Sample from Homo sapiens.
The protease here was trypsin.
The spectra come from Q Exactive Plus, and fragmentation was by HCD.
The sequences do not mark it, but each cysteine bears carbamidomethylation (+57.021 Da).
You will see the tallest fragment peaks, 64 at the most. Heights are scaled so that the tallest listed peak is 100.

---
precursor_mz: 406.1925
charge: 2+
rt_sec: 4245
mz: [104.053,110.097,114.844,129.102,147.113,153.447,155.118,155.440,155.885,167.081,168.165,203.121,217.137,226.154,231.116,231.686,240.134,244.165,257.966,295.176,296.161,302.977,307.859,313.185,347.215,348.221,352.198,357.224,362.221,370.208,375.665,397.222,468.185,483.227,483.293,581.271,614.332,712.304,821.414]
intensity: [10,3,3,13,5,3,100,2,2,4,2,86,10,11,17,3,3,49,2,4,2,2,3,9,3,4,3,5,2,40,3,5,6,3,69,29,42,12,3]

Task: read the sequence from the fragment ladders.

The precursor is at m/z 406.1925, its charge is 2+, and its neutral mass is 810.370 Da.

y ladder, starting at 19.018 for water plus a proton, read from the C-terminus:
y1 147.113: +128.095 = K
y2 244.165: +97.052 = P
y 468.185: +224.020 = a stretch that the mass alone does not identify
y 581.271: +113.086 = L/I
y 712.304: +131.033 = M
Intact peptide (MH+) less the final y ion: 99.07 = V

Together the steps give VML{224.020}PK, with each open stretch written as its mass. L = Leu or Ile.

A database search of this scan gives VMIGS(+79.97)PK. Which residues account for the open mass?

Gap 224.020 -> GS(+79.97) (224.020)
Peptide mass: 810.371 Da (calculated).

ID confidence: secure
Peak identities: 104.05 -> imm M, 129.10 -> y1-H2O+, 147.11 -> y1+, 203.12 -> a2+, 226.15 -> y2-H2O+, 231.12 -> b2+, 244.17 -> y2+, 313.19 -> y3-H3PO4+, 370.21 -> y4-H3PO4+, 468.19 -> y4+, 483.29 -> y5-H3PO4+, 581.27 -> y5+, 614.33 -> y6-H3PO4+, 712.30 -> y6+